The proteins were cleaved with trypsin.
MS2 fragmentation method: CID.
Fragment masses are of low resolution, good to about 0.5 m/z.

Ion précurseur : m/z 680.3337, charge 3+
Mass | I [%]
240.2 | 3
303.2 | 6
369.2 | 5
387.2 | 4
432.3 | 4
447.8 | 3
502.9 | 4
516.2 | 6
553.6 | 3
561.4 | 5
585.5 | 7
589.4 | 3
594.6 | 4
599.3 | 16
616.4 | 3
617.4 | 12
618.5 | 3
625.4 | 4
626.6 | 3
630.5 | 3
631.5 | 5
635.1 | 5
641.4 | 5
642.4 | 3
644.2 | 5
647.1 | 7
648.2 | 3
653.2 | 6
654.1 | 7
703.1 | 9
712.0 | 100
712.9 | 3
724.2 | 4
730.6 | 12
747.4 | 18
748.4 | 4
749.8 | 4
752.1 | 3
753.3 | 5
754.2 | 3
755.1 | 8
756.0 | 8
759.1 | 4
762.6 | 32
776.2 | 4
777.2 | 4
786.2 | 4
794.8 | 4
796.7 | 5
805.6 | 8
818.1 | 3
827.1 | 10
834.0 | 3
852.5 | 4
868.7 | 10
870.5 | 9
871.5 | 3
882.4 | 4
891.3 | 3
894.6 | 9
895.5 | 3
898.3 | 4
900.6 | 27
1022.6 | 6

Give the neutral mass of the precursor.
The value is 2037.979 Da, the product of (m/z − 1.00728) and 3.

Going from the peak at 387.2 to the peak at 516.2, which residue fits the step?
The step is 129.0; glutamate (E) has residue mass 129.0 and matches it.

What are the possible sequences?
1. (-17.03)-QKFETPGVM(+15.99)QFSVEEKR (prob. 0.99)

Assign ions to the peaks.
b2 at 240.2, y2 at 303.2, b3 at 387.2, y3 at 432.3, b4 at 516.2, y4 at 561.4, y9²⁺ at 585.5, b5-H2O at 599.3, b5 at 617.4, b5 M+1 at 618.5, y12-H2O²⁺ at 703.1, y12²⁺ at 712.0, y6 at 747.4, y6 M+1 at 748.4, y13²⁺ at 762.6, y14²⁺ at 827.1, b15²⁺ at 868.7, b8 at 870.5, b8 M+1 at 871.5, y7 at 894.6, y7 M+1 at 895.5, y15²⁺ at 900.6, y8 at 1022.6

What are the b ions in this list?
b2, b3, b4, b5, b8 and b15.

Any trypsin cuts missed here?
Uncut after K2 and K16; total 2.